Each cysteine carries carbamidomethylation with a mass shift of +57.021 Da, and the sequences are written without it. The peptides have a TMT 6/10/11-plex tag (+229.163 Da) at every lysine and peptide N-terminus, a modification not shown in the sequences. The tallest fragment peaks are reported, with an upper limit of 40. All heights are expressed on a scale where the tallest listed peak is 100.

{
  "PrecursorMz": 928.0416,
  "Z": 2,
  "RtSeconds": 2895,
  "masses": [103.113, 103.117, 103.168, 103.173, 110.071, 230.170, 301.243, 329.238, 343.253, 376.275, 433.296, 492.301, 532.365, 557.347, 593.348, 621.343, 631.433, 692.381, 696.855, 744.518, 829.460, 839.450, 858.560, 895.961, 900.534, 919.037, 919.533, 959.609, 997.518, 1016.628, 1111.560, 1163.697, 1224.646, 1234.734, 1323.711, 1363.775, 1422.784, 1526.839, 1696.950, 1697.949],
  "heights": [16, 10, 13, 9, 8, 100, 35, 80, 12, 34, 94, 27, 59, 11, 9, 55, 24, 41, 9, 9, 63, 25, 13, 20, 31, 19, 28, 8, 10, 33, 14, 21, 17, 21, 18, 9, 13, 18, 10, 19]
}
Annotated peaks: 376.275: y1 +K; 433.296: y2 +G; 532.365: y3 +V; 631.433: y4 +V; 744.518: y5 +L; 858.560: y6 +N; 959.609: y7 +T; 1016.628: y8 +G; 1163.697: y9 +F; 1234.734: y10 +A; 1363.775: y11 +E; 1526.839: y12 +Y; 329.238: b1 +V; 492.301: b2 +Y; 621.343: b3 +E; 692.381: b4 +A; 839.450: b5 +F; 997.518: b7 +GT; 1111.560: b8 +N; 1224.646: b9 +L; 1323.711: b10 +V; 1422.784: b11 +V; 301.243: a1; 593.348: a3; 919.037: p-H2O++; 919.533: p-NH3++; 230.170: whole tag
Plausible peptides:
1) VYEAFGTNLVVGK (confidence 99%)
Modifications: only the fixed ones
Elemental formula: C81[13C]8H141N17[15N]2O23
Theoretical neutral mass: 1854.0657 Da
Explained intensity: 78%
Protein match: Translocation protein TolB (DQK91_09460, A0A6P1ZGY7)
Protein positions: 115-127
Taxon: Oceanidesulfovibrio marinus
Stretches of unproven order: none

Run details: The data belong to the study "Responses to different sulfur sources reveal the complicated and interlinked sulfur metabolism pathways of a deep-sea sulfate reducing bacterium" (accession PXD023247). The sample under study is from Oceanidesulfovibrio marinus. Proteolysis was carried out with trypsin. Setup: Q Exactive Plus, HCD.